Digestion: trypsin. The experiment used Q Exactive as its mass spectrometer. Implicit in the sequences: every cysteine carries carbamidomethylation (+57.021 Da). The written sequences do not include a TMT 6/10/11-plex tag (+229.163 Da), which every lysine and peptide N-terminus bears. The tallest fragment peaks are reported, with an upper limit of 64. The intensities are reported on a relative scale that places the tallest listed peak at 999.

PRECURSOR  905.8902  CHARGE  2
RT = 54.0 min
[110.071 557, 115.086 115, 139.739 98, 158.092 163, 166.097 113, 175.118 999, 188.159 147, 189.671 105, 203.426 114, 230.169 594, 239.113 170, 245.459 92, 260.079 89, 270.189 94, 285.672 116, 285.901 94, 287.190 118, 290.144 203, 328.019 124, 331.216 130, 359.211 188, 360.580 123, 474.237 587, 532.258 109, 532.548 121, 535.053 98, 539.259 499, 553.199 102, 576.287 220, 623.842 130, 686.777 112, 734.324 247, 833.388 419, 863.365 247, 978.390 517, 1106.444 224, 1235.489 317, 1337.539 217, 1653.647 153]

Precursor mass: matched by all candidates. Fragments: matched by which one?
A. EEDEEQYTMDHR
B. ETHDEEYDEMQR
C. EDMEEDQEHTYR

C fits best.

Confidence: 99%
Peak labels: 110.071 = imm H, 158.092 = y1-NH3+, 175.118 = y1+, 230.169 = tag ion, 239.113 = internal HT, 331.216 = a1+, 359.211 = b1+, 474.237 = b2+, 576.287 = y4+, 686.777 = b9++, 734.324 = b4+, 833.388 = y6+, 863.365 = b5+, 978.390 = b6+, 1106.444 = b7+, 1235.489 = b8+, 1337.539 = y10+